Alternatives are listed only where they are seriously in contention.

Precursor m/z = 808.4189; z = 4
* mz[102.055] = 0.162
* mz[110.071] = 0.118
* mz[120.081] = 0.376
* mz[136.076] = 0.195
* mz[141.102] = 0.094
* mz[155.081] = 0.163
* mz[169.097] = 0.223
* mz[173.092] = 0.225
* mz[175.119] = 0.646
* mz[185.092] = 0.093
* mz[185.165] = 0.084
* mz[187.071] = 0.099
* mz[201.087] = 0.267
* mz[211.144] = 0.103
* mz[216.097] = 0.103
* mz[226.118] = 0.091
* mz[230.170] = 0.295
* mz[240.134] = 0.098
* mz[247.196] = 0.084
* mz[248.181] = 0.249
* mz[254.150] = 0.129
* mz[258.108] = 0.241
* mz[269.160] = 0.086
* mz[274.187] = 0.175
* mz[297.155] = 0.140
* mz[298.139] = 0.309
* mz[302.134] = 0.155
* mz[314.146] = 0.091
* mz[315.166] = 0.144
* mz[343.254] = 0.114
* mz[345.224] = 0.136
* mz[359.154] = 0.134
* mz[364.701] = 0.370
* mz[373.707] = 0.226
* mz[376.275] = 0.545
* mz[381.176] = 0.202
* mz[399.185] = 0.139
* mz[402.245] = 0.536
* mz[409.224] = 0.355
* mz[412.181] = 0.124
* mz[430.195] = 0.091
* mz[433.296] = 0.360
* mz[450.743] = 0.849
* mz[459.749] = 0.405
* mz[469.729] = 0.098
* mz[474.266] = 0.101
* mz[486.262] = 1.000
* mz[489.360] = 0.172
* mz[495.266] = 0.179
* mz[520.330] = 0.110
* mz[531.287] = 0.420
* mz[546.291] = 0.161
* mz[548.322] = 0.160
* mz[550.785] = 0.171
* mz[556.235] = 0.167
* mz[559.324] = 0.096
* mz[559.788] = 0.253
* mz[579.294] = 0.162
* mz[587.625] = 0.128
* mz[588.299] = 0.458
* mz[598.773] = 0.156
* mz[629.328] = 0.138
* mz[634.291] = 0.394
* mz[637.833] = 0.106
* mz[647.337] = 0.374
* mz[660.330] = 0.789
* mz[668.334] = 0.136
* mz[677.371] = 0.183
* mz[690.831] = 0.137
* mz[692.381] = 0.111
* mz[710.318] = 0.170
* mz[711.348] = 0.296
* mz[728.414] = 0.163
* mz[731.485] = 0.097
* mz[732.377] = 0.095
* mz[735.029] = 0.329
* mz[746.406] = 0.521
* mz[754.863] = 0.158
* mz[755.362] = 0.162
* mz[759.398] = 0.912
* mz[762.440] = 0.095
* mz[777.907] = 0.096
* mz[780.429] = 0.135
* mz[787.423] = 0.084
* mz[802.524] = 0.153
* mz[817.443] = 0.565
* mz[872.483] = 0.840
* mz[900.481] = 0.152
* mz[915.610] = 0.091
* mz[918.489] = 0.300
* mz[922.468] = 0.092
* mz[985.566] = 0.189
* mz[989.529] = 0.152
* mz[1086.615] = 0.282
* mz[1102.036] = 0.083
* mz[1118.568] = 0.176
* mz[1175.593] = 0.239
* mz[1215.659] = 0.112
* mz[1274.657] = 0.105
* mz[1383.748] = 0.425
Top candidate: [+229.1629]-NAMTVATAEGVGGTVDGSPAETLLVEEGAVR 99%
Modified residues: a TMT 6/10/11-plex tag on the N-terminus | Calculated monoisotopic mass: 3229.6339 Da | Mass error: +3.9 ppm | Intensity explained: 43% | Neutral mass: 3229.646 Da
Marked peaks: 102.055 = immonium E | 175.119 = y1 | 216.097 = internal GGT | 230.170 = intact tag | 258.108 = internal AEG | 274.187 = y2 | 298.139 = internal PAE | 302.134 = internal TAE | 315.166 = internal VGGT | 345.224 = y3 | 359.154 = internal TAEG | 399.185 = internal PAET | 402.245 = y4 | 531.287 = y5 | 546.291 = b3 | 629.328 = b4-18 | 647.337 = b4 | 660.330 = y6 | 692.381 = y13^2+ | 746.406 = b5 | 759.398 = y7 | 817.443 = b6 | 872.483 = y8 | 900.481 = b7-18 | 918.489 = b7 | 985.566 = y9 | 989.529 = b8 | 1086.615 = y10 | 1118.568 = b9 | 1175.593 = b10 | 1215.659 = y11 | 1274.657 = b11 | 1383.748 = y13

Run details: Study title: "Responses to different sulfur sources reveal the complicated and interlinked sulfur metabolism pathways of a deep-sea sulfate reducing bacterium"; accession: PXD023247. Sample from Oceanidesulfovibrio marinus. For digestion, trypsin was used. MS/MS on Q Exactive Plus, fragmentation by HCD.